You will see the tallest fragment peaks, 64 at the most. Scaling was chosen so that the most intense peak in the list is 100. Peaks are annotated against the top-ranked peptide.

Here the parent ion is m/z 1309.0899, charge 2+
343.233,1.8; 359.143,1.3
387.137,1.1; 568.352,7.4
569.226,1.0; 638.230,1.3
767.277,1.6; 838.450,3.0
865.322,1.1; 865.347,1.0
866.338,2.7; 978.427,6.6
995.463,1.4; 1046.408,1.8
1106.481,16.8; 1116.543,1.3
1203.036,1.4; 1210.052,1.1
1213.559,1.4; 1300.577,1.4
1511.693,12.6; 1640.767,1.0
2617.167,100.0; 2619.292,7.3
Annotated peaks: y3 343.233, a3 359.143, b3 387.137, y6 568.352, b7 865.347, b8 978.427, b9 1106.481, y22²⁺ 1203.036, p-NH3²⁺ 1300.577, y15 1511.693, p 2617.167
Candidate peptides:
- DPC(pam)SYEVLQPSDIM(ox)DGPDPGAPVK - fairly confident
Modifications: propionamide on C3 and oxidation on M14 | Molecular formula: C112H173N27O41S2 | Calculated monoisotopic mass: 2616.1724 Da | Error: -2.7 ppm | Explained intensity: 85% | Cleavages seen: 7 of 23 | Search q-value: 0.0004 | Precursor neutral mass: 2616.165 Da | Order taken from the database: D1-P2, S4-V7, P10-D18, P19-A21, P22-K24

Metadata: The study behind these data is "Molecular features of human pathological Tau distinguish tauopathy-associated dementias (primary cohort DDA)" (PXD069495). Material from Homo sapiens was analysed. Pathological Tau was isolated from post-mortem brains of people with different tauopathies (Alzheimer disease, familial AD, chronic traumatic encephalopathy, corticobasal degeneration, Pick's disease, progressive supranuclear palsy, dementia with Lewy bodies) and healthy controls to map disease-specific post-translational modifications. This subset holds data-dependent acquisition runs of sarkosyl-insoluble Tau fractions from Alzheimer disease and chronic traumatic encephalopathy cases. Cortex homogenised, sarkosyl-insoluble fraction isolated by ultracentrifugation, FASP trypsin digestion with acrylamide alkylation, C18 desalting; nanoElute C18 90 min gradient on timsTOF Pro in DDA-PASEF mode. Experimental condition: material: cerebral cortex; clinical group: chronic traumatic encephalopathy; extract: sarkosyl-insoluble fraction. Proteolysis: trypsin. MS/MS acquired on timsTOF Pro.